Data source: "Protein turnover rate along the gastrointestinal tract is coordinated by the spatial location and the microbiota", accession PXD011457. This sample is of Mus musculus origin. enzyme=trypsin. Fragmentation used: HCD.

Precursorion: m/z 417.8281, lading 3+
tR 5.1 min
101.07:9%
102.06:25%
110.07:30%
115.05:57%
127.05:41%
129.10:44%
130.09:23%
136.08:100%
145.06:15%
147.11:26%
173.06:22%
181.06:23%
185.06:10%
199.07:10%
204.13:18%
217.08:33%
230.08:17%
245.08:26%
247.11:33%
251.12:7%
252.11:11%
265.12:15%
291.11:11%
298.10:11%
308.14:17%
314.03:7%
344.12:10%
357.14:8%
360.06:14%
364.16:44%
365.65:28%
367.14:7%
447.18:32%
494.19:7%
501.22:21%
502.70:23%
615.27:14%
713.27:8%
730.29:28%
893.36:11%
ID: GGDEYDNHC[+57.0215]GK
ID confidence: high
Other candidates: -
Mods: carbamidomethylation on C9; Theoretical neutral mass: 1250.4622 Da; Precursor mass error: +0.2 ppm; Matched intensity: 79%; Bonds covered: 9 of 10; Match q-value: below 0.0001; Residues whose order the peaks leave open: none
Interpreted peaks: 147.11 [y1] | 204.13 [y2] | 364.16 [y3] | 501.22 [y4] | 251.12 [y4^2] | 615.27 [y5] | 308.14 [y5^2] | 730.29 [y6] | 365.65 [y6^2] | 893.36 [y7] | 447.18 [y7^2] | 115.05 [b2] | 230.08 [b3] | 129.10 [y1-18] | 130.09 [y1-17] | 713.27 [y6-17] | 357.14 [y6-17^2] | 502.70 [y8-18^2] | 145.06 [int GD-28] | 173.06 [int GD] | 217.08 [int DE-28] | 245.08 [int DE] | 252.11 [int NH] | 298.10 [int HC[+57.0215]] | 367.14 [int DNH] | 102.06 [imm(E)] | 110.07 [imm(H)] | 136.08 [imm(Y)]